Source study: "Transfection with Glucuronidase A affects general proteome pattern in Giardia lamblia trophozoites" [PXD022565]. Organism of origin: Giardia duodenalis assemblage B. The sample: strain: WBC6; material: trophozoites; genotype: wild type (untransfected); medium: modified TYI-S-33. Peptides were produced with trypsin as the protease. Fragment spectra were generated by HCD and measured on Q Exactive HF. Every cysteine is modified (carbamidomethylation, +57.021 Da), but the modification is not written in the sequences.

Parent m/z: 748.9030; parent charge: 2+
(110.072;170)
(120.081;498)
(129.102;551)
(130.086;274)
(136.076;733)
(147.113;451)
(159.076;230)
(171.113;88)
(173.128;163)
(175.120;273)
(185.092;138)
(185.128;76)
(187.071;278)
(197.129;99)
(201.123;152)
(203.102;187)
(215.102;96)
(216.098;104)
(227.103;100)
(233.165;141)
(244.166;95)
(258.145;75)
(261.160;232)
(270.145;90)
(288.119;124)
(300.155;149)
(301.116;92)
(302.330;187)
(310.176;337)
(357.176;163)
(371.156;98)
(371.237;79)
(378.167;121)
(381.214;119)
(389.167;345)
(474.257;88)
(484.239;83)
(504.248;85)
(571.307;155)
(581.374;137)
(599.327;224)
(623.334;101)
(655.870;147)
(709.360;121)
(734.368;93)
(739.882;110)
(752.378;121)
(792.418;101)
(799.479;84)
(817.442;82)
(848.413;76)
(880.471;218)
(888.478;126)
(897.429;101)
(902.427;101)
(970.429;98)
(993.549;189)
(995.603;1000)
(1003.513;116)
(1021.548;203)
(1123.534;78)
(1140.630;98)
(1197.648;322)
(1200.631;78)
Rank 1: DAIGFLKEELAYK
Certainty: 99%
Alternatives: none close
Elemental formula: C70H109N15O21; Monoisotopic mass: 1495.7922 Da; Error: -0.5 ppm; Cleavages seen: 11 of 12; Precursor neutral mass: 1495.791 Da
Labelled peaks: {"imm(F)": 120.081, "y1-18": 129.102, "y1-17": 130.086, "imm(Y)": 136.076, "y1": 147.113, "a2": 159.076, "internal IG": 171.113, "internal AI": 185.128, "b2": 187.071, "internal FL-28": 233.165, "internal KE": 258.145, "internal FL": 261.160, "b3": 300.155, "y2": 310.176, "b4": 357.176, "y3": 381.214, "b5": 504.248, "y10^2": 599.327, "y5": 623.334, "y11^2": 655.870, "y6-18": 734.368, "y6": 752.378, "y7": 880.471, "y8": 993.549, "b9": 1003.513, "y9": 1140.630, "y10": 1197.648}